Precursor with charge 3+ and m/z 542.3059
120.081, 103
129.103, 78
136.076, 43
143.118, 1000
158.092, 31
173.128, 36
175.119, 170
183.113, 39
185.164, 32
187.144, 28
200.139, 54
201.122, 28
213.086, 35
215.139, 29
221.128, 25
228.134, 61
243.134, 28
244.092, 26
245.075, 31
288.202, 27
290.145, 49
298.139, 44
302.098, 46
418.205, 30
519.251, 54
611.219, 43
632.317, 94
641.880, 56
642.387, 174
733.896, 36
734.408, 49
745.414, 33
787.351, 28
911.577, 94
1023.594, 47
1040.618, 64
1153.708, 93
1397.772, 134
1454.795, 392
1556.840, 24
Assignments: 175.119 (y1 +R), 642.387 (y6), 911.577 (y8 +IR), 1040.618 (y9 +E), 1153.708 (y10 +I), 641.880 (y11^2+ +E), 1397.772 (y12 +D), 1454.795 (y13 +G), 228.134 (b2 +(cam)-LG), 158.092 (y1-NH3), 1023.594 (y9-NH3), 143.118 (a1), 200.139 (a2), 173.128 (internal-VT-CO), 183.113 (internal-VT-H2O), 201.122 (internal-VT), 215.139 (internal-EI-CO), 243.134 (internal-EI), 245.075 (internal-DE), 302.098 (internal-GDE)
Possible sequences:
#1 (cam)-LGDEIEIRPGIVTR (fair)
Observed mass: 1623.896 Da

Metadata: The sample material stems from Verticillium dahliae JR2. Digested with trypsin. Data acquired on Q Exactive HF. Fragment peaks have been charge-reduced to 1+ wherever their charge could be determined.